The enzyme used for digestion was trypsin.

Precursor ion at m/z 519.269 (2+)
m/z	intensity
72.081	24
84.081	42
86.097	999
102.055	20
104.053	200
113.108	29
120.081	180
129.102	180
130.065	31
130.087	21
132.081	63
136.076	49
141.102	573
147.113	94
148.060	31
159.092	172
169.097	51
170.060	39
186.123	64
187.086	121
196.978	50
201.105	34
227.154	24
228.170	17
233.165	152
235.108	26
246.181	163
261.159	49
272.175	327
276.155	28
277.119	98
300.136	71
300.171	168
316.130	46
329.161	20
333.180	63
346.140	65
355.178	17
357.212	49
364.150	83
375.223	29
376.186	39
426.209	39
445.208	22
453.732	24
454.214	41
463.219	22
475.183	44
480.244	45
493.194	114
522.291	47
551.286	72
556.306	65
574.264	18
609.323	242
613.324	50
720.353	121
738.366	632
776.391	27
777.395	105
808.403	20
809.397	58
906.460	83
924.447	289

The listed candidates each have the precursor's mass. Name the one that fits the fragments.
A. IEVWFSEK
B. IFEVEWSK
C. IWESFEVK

C, which is IWESFEVK.

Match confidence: 0.99
Identified fragments: 72.08 immonium V, 84.08 immonium K-NH3, 86.10 immonium L/I, 102.06 immonium E, 120.08 immonium F, 129.10 y1-H2O, 130.09 y1-NH3, 147.11 y1, 159.09 immonium W, 228.17 y2-H2O, 235.11 int. SF, 246.18 y2, 272.18 a2, 277.12 int. FE, 300.17 b2, 316.13 int. WE, 346.14 int. ESF-H2O, 357.21 y3-H2O, 364.15 int. ESF, 375.22 y3, 376.19 int. FEV, 454.21 y7-NH3²⁺, 463.22 int. SFEV, 493.19 int. ESFE, 522.29 y4, 609.32 y5, 720.35 y6-H2O, 738.37 y6, 924.45 y7